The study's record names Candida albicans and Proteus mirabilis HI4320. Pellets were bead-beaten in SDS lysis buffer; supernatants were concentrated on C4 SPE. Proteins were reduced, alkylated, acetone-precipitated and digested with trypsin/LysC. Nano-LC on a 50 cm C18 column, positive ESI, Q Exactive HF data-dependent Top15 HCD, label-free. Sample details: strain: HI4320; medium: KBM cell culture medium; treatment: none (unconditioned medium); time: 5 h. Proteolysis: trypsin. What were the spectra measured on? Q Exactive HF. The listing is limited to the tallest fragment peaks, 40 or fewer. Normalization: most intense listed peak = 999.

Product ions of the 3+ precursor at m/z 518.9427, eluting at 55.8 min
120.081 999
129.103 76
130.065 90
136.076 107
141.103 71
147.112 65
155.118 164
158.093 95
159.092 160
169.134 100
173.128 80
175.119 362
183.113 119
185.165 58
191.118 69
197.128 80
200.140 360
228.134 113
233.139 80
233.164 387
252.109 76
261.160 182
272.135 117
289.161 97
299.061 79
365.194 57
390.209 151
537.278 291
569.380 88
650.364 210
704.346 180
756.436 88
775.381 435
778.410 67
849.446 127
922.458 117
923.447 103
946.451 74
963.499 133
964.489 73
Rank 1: NLNIHNAQIFTNR
Match probability: 99%
Other contenders: n/a
PTMs: none; Calculated mass: 1553.8063 Da; Precursor error: -0.0 ppm; Intensity explained: 57%; Bonds covered: 7 of 12; Organism: Proteus mirabilis; Measured neutral mass: 1553.806 Da
Peak labels:
  175.12 y1
  289.16 y2
  390.21 y3
  537.28 y4
  650.36 y5
  963.50 y8
  228.13 b2
  158.09 y1-NH3
  272.14 y2-NH3
  200.14 a2
  233.16 int(IF-CO)
  252.11 int(HN)
  261.16 int(IF)
  365.19 int(NIH)
  120.08 Imm-F